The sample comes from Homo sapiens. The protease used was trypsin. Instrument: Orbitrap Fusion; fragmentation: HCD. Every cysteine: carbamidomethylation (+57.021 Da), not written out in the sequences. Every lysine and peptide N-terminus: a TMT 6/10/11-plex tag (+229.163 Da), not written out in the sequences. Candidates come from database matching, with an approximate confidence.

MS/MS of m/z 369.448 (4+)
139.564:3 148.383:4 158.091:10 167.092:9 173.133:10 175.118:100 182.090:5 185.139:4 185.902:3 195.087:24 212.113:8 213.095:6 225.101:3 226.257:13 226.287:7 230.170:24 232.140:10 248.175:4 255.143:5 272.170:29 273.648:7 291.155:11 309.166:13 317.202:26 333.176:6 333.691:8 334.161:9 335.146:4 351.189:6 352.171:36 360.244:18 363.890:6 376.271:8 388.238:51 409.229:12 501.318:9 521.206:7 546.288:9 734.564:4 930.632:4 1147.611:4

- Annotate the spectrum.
  y1	175.12
b2	388.24
y2	272.17
b1	317.20
tag ion	230.17
a2	360.24
y3	409.23
y1-17	158.09
y4	546.29
b3	501.32
y4^2	273.65
y2-17	255.14

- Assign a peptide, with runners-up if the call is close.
  SAIQANDHHPR
Confidence: very high
Runners-up: none

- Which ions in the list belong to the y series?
  y1, y2, y3 and y4.